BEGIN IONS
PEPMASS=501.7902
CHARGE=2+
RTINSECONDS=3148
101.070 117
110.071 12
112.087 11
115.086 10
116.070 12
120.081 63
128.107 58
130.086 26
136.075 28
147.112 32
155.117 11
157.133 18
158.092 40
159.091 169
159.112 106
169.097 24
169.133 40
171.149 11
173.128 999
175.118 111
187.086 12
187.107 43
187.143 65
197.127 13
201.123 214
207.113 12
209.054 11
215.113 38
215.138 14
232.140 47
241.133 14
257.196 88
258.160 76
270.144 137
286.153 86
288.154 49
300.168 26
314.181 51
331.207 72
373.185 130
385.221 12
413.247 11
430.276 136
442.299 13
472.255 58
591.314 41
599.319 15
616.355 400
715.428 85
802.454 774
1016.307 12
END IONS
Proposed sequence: TVSVWVVGR (confidence 99%)
Molecular formula: C46H75N13O12; Backbone bonds with an ion: 7 of 8; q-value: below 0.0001; Residues the ladder does not order: T1-V2
Assigned peaks:
* 175.118 = y1
* 232.140 = y2
* 331.207 = y3
* 430.276 = y4
* 616.355 = y5
* 715.428 = y6
* 802.454 = y7
* 201.123 = b2
* 288.154 = b3
* 158.092 = y1-NH3
* 215.113 = y2-NH3
* 314.181 = y3-NH3
* 413.247 = y4-NH3
* 300.168 = y5-NH3^2+
* 270.144 = b3-H2O
* 173.128 = a2
* 159.112 = VS-CO internal
* 169.097 = VS-H2O internal
* 187.107 = VS internal
* 258.160 = VW-CO internal
* 286.153 = VW internal
* 373.185 = SVW internal
* 385.221 = VWV internal
* 472.255 = VSVW internal
* 112.087 = imm. R-NH3
* 159.091 = imm. W

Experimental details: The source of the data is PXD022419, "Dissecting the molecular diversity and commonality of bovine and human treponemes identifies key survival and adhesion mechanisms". Sample conditions: material: cell pellet. enzyme=trypsin. The measurements were made on Q Exactive.